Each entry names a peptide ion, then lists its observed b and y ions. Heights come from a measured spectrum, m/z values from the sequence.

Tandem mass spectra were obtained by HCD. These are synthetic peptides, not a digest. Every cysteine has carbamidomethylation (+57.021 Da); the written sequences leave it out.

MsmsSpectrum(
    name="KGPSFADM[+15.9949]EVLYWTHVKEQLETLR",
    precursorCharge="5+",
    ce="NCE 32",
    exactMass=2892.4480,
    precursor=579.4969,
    MZ=[175.119, 186.124, 288.203, 370.208, 389.251, 418.238, 425.692, 451.921, 490.213, 508.790, 513.947, 517.277, 518.293, 558.325, 568.302, 588.314, 605.997, 626.854, 631.377, 639.019, 677.378, 682.034, 703.341, 759.436, 770.418, 850.376, 851.949, 888.479, 908.491, 979.419, 1016.573, 1115.642],
    rel=[52, 6, 17, 16, 35, 13, 20, 8, 7, 19, 22, 56, 51, 21, 61, 40, 80, 75, 20, 25, 83, 7, 100, 14, 88, 16, 87, 20, 46, 19, 24, 10],
    assignment=["y1+", "b2+", "y2+", "b4+", "y3+", "y10+++", "b8++", "y11+++", "b9++", "y8++", "y12+++", "b5+", "y4+", "y9++", "y13+++", "b6+", "y14+++", "y10++", "y5+", "y15+++", "y11++", "y16+++", "b7+", "y6+", "y12++", "b8+", "y13++", "y7+", "y14++", "b9+", "y8+", "y9+"]
)

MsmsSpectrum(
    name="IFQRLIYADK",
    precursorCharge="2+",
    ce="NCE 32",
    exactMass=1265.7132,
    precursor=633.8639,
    MZ=[147.113, 261.160, 262.140, 329.705, 333.177, 386.247, 389.218, 467.779, 496.240, 503.788, 545.319, 560.811, 577.322, 609.324, 658.404, 722.408, 771.488, 878.509, 934.551, 1005.588, 1006.568, 1120.615, 1153.636],
    rel=[75, 10, 90, 6, 51, 2, 1, 2, 59, 9, 19, 1, 42, 10, 30, 8, 84, 8, 60, 65, 55, 100, 17],
    assignment=["y1+", "b2+", "y2+", "b5++", "y3+", "b6++", "b3+", "b7++", "y4+", "y8++", "b4+", "b9++", "y9++", "y5+", "b5+", "y6+", "b6+", "y7+", "b7+", "b8+", "y8+", "b9+", "y9+"]
)

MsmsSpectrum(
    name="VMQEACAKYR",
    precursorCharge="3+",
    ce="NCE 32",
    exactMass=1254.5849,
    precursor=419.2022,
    MZ=[175.119, 231.116, 233.642, 269.161, 338.182, 349.176, 359.175, 384.695, 449.216, 466.277, 513.245, 537.314, 578.766, 697.345, 768.382, 897.425, 1025.483],
    rel=[39, 15, 1, 2, 51, 41, 2, 46, 20, 48, 21, 79, 22, 68, 100, 81, 11],
    assignment=["y1+", "b2+", "y3++", "y4++", "y2+", "y5++", "b3+", "y6++", "y7++", "y3+", "y8++", "y4+", "y9++", "y5+", "y6+", "y7+", "y8+"]
)

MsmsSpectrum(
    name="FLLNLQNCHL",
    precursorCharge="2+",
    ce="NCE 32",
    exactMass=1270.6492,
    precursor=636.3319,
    MZ=[261.160, 269.161, 374.244, 429.191, 449.714, 488.287, 543.234, 601.371, 671.293, 784.377, 898.420, 1011.504, 1124.588],
    rel=[100, 34, 8, 25, 3, 7, 42, 5, 35, 52, 84, 87, 9],
    assignment=["b2+", "y2+", "b3+", "y3+", "y7++", "b4+", "y4+", "b5+", "y5+", "y6+", "y7+", "y8+", "y9+"]
)